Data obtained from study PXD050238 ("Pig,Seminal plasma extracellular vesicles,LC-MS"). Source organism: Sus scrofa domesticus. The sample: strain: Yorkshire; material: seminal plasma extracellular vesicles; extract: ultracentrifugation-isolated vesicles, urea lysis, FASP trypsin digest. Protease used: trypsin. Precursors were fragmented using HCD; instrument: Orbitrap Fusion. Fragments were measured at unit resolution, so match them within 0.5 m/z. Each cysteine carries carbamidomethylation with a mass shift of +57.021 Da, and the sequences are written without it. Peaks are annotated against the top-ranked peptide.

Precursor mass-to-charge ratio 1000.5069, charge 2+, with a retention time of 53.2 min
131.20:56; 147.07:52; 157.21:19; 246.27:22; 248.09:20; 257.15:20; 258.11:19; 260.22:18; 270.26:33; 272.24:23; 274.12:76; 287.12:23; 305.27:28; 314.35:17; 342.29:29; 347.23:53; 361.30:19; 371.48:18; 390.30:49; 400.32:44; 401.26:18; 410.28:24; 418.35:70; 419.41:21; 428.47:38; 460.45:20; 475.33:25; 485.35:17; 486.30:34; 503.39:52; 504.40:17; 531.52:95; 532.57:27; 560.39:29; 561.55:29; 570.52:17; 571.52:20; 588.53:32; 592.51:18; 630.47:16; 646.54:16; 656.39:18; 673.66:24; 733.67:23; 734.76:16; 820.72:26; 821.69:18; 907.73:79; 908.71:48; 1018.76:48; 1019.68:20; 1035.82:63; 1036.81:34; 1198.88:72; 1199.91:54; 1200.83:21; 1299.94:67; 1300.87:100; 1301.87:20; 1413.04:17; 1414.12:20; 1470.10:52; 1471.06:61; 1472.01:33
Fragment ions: 147.07 -> y1 +K, 260.22 -> y2 +I, 347.23 -> y3 +S, 460.45 -> y4 +L, 646.54 -> y6 +N[Deamidated]A, 733.67 -> y7 +S, 820.72 -> y8 +S, 907.73 -> y9 +S, 1035.82 -> y10 +Q, 1198.88 -> y11 +Y, 1299.94 -> y12 +T, 1413.04 -> y13 +L, 1470.10 -> y14 +G, 274.12 -> b2 +LC, 361.30 -> b3 +S, 418.35 -> b4 +G, 588.53 -> b6 +IG, 400.32 -> b4-H2O, 570.52 -> b6-H2O, 246.27 -> a2, 560.39 -> a6, 673.66 -> a7, 531.52 -> b5 or y5, 419.41 -> b4 13C, 908.71 -> y9 13C, 1036.81 -> y10 13C, 1199.91 -> y11 13C
Putative peptide: LCSGIGLTYQSSSN[Deamidated]ALSIK
Probability correct: 95%
Alternatives: none
PTMs: deamidation on N14 | Theoretical neutral mass: 1998.9932 Da | Mass error: +3.0 ppm | Share of listed intensity explained: 52% | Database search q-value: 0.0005 | Observed mass: 1998.999 Da | Residues the ladder does not order: L1-C2, N14-A15